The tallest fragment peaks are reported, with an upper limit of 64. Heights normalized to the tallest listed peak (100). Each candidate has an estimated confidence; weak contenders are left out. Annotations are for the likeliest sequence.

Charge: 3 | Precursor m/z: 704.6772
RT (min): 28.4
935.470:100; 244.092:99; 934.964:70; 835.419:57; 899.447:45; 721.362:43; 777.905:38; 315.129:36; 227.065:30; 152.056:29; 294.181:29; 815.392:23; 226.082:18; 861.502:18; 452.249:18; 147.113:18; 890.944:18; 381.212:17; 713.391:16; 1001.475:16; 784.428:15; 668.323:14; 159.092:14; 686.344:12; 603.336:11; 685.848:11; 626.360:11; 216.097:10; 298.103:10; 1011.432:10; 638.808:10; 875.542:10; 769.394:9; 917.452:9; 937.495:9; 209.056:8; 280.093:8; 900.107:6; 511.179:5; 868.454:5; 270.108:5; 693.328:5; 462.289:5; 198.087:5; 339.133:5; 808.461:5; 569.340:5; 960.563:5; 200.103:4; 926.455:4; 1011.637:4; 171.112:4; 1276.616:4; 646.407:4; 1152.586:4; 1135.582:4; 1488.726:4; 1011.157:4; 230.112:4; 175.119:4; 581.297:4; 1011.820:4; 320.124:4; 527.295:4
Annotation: 147.113 [y1]; 159.092 [Imm-W]; 200.103 [QA internal]; 216.097 [a2]; 226.082 [b2-H2O]; 227.065 [b2-NH3]; 244.092 [b2]; 294.181 [y2]; 298.103 [b3-NH3]; 315.129 [b3]; 381.212 [y3]; 452.249 [y4]; 581.297 [y5]; 668.323 [y6]; 685.848 [y11++]; 686.344 [y11++ isotope]; 721.362 [y12++]; 769.394 [y13-NH3++]; 777.905 [y13++]; 815.392 [y7]; 835.419 [y14++]; 899.447 [y15++]; 926.455 [y16-NH3++]; 934.964 [y16++]; 935.470 [y16++ isotope]; 1001.475 [y8]
Peptide candidates:
#1 DQAQDIANRVWFSEASFK (0.99)
Formula: C94H138N26O30
Calculated mass: 2111.0072 Da
Mass error: +1.2 ppm
Explained intensity: 72%
Bond coverage: 14 of 17
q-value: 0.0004
From protein: Carboxy-terminal processing protease (CCNA_03548, A0A0H3CF90)
Protein's organism: Caulobacter vibrioides
Neutral mass: 2111.010 Da
Residues the ladder does not order: D1-Q2, N8-V10

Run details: Sample from Caulobacter vibrioides NA1000. The study examines three hipBA toxin-antitoxin modules in Caulobacter crescentus and their role in antibiotic persistence and phosphorylation of aminoacyl-tRNA synthetases. These runs are an initial phosphoproteome of unstressed wild-type NA1000 in exponential growth, analysed as strong cation exchange fractions enriched for phosphopeptides. Experimental condition: strain: NA1000; material: cells; genotype: wild type; time: exponential phase; medium: PYE; extract: SCX fraction, IMAC phosphopeptide enrichment. The digestion used trypsin. The mass spectrometer used was Q Exactive, with HCD as the fragmentation method.